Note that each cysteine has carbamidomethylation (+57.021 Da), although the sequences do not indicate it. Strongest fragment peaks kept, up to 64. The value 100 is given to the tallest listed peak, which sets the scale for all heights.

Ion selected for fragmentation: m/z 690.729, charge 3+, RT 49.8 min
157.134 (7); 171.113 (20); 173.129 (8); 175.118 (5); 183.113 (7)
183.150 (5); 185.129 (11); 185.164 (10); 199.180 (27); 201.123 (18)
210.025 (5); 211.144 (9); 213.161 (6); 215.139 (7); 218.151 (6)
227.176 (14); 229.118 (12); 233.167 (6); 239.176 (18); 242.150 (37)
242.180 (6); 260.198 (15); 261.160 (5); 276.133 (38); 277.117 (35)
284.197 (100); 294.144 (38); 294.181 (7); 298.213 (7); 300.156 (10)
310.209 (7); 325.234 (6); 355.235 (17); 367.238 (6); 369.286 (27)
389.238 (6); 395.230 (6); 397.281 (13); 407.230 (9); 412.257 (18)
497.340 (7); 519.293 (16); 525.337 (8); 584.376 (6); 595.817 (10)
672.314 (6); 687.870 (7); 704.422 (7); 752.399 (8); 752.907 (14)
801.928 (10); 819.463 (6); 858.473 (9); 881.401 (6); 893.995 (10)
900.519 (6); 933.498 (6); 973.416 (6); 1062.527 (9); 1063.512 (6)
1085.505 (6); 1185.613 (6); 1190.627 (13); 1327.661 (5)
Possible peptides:
1) GILALVEALKENDTLTEIK	99%
Modified residues: none; Monoisotopic mass: 2069.1620 Da; Share of listed intensity explained: 36%; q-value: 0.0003; Source protein: Tropomodulin-2 (TMOD2, Q9NZR1); Specificity: one end was not made by the enzyme; Order not fixed by the main ion series: G1-I2, A8-L9, N12-D13, T14-T16, I18-K19
What each peak is: 260.198 y2, 389.238 y3, 704.422 y6, 933.498 y8, 1062.527 y9, 1190.627 y10, 595.817 y10²⁺, 687.870 y12²⁺, 752.399 y13²⁺, 801.928 y14²⁺, 858.473 y15²⁺, 893.995 y16²⁺, 171.113 b2, 284.197 b3, 355.235 b4, 298.213 int ILA, 300.156 int VEA, 397.281 int LALV, 752.907 y13²⁺ M+1

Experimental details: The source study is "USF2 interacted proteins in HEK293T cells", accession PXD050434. organism=Homo sapiens. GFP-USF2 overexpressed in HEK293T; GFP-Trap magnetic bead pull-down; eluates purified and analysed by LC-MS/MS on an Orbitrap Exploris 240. The sample: strain: HEK293T; material: cells; genotype: overexpression of GFP-USF2; treatment: GFP-Trap pull-down (bait GFP-USF2); extract: GFP-Trap eluate. Protease used: trypsin. Instrument used: Orbitrap Exploris 240. Fragmentation used: HCD.